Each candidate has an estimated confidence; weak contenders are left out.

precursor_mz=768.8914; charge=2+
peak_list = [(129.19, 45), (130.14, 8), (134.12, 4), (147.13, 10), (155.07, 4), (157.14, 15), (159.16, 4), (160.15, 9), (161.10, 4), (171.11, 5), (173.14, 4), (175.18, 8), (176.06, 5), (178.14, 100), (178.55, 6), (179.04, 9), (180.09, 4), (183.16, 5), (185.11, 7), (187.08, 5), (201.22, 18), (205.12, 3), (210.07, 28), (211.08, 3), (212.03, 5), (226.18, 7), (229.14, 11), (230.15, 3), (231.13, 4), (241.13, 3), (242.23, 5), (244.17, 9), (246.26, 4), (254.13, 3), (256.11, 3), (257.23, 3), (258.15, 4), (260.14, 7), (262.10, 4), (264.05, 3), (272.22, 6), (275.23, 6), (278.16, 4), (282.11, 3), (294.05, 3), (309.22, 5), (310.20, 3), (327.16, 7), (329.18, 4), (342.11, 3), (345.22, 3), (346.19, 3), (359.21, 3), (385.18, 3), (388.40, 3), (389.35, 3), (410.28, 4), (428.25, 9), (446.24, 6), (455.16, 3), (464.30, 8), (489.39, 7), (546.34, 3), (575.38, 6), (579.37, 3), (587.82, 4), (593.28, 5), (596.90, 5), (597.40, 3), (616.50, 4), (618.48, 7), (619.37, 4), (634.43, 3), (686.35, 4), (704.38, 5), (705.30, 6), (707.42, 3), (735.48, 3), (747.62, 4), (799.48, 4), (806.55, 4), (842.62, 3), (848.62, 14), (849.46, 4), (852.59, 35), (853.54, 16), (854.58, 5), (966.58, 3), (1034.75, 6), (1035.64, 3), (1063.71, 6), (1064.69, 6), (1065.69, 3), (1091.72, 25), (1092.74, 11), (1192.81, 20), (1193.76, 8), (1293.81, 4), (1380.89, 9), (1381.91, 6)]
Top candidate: [+43.0058]-ISTTGGETEETLKK
Estimated confidence: 90%
Alternatives: none found
Theoretical neutral mass: 1535.7679 Da | Share of listed intensity explained: 32% | Backbone bonds with an ion: 11 of 13 | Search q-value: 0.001 | Neutral mass: 1535.768 Da | Order taken from the database: G6-E7, E10-T11
Fragment assignments: 129.19 is a1, 1091.72 is y10, 1192.81 is y11, 157.14 is b1, 848.62 is y7, 1092.74 is y10+i, 147.13 is y1, 428.25 is b4-H2O, 244.17 is b2, 1380.89 is y13, 1193.76 is y11+i, 618.48 is y5, 226.18 is b2-H2O, 275.23 is y2, 1381.91 is y13+i, 446.24 is b4, 1034.75 is y9, 1293.81 is y12, 849.46 is y7+i, 747.62 is y6, 619.37 is y5+i, 388.40 is y3, 1035.64 is y9+i, 345.22 is b3

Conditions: Proteins were digested with trypsin. Fragmented using HCD. Fragment tolerance: 0.5 m/z.